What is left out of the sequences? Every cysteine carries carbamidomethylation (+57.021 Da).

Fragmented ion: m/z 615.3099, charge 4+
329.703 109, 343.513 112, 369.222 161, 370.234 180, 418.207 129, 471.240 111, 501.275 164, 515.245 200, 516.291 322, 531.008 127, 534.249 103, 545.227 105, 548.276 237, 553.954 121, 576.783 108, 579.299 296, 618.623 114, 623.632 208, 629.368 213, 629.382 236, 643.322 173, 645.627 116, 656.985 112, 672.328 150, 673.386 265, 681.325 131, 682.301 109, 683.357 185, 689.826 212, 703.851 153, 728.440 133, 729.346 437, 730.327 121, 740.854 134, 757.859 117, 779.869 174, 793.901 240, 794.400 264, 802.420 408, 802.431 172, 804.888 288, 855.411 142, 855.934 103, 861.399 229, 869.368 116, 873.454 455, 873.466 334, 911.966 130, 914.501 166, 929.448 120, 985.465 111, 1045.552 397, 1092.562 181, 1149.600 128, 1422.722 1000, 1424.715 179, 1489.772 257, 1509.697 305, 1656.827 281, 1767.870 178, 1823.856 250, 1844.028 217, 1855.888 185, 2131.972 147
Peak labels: 471.24 = b4-H2O, 515.25 = y4, 673.39 = b6, 683.36 = y12++, 802.42 = b7, 873.45 = b8, 1422.72 = y13, 1656.83 = y15, 1767.87 = y16-H2O
Best candidate: HIHTLAEAYGATVILHTDHCAK
Certainty: fairly high, 90%
Monoisotopic mass: 2457.2223 Da | Precursor error: -4.8 ppm | Bond coverage: 6 of 21 | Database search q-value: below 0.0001 | Observed mass: 2457.210 Da

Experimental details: Source species: Chryseobacterium nematophagum. Sample details: material: culture supernatant (secreted proteins); time: overnight culture; extract: TCA precipitation. Enzymatic digestion was performed using trypsin. Measured on timsTOF HT.